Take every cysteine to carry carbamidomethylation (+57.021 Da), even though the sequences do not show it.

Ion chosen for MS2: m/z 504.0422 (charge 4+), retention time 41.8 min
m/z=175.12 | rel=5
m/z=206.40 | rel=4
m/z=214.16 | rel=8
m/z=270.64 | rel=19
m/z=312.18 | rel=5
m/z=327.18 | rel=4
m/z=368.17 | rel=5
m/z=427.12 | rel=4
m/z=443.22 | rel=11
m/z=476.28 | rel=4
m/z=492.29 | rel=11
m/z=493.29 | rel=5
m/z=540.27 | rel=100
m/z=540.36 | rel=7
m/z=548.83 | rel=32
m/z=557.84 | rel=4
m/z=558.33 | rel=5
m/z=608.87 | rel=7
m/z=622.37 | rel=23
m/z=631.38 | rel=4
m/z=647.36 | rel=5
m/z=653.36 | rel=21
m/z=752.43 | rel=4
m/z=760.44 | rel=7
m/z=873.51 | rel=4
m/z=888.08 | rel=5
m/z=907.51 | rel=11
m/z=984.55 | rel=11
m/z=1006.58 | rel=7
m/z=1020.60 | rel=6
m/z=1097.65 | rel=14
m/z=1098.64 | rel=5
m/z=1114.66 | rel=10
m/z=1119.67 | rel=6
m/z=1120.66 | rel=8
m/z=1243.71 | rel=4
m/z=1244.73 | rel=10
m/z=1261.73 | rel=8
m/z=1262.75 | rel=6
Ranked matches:
* QLIAIHPDLLFVLPMHR, 0.90
Chemical formula: C95H153N25O21S; Theoretical neutral mass: 2012.1394 Da; Bond coverage: 7 of 16; Measured neutral mass: 2012.140 Da
Peak labels:
m/z=175.12 | rel=5 | annotation=y1+
m/z=206.40 | rel=4 | annotation=n/a
m/z=214.16 | rel=8 | annotation=a2+
m/z=270.64 | rel=19 | annotation=y4++
m/z=312.18 | rel=5 | annotation=y2+
m/z=327.18 | rel=4 | annotation=y5++
m/z=368.17 | rel=5 | annotation=n/a
m/z=427.12 | rel=4 | annotation=n/a
m/z=443.22 | rel=11 | annotation=y3+
m/z=476.28 | rel=4 | annotation=n/a
m/z=492.29 | rel=11 | annotation=b9-H2O++
m/z=493.29 | rel=5 | annotation=n/a
m/z=540.27 | rel=100 | annotation=y4+
m/z=540.36 | rel=7 | annotation=n/a
m/z=548.83 | rel=32 | annotation=b10-H2O++
m/z=557.84 | rel=4 | annotation=b10++
m/z=558.33 | rel=5 | annotation=n/a
m/z=608.87 | rel=7 | annotation=n/a
m/z=622.37 | rel=23 | annotation=b11-H2O++
m/z=631.38 | rel=4 | annotation=b11++
m/z=647.36 | rel=5 | annotation=n/a
m/z=653.36 | rel=21 | annotation=y5+
m/z=752.43 | rel=4 | annotation=y6+
m/z=760.44 | rel=7 | annotation=n/a
m/z=873.51 | rel=4 | annotation=n/a
m/z=888.08 | rel=5 | annotation=n/a
m/z=907.51 | rel=11 | annotation=n/a
m/z=984.55 | rel=11 | annotation=b9-NH3+
m/z=1006.58 | rel=7 | annotation=n/a
m/z=1020.60 | rel=6 | annotation=n/a
m/z=1097.65 | rel=14 | annotation=b10-NH3+
m/z=1098.64 | rel=5 | annotation=n/a
m/z=1114.66 | rel=10 | annotation=b10+
m/z=1119.67 | rel=6 | annotation=n/a
m/z=1120.66 | rel=8 | annotation=n/a
m/z=1243.71 | rel=4 | annotation=b11-H2O+
m/z=1244.73 | rel=10 | annotation=n/a
m/z=1261.73 | rel=8 | annotation=b11+
m/z=1262.75 | rel=6 | annotation=n/a

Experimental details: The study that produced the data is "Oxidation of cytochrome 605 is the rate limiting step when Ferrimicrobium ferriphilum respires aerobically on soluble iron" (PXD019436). The sample was obtained from Ferrimicrobium acidiphilum DSM 19497. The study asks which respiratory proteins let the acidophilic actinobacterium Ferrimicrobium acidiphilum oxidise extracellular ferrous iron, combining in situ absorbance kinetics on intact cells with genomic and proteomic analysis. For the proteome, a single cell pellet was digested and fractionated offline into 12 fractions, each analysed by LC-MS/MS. The protein sample was treated with trypsin for digestion. The instrument was Orbitrap Fusion, and the fragmentation method was HCD.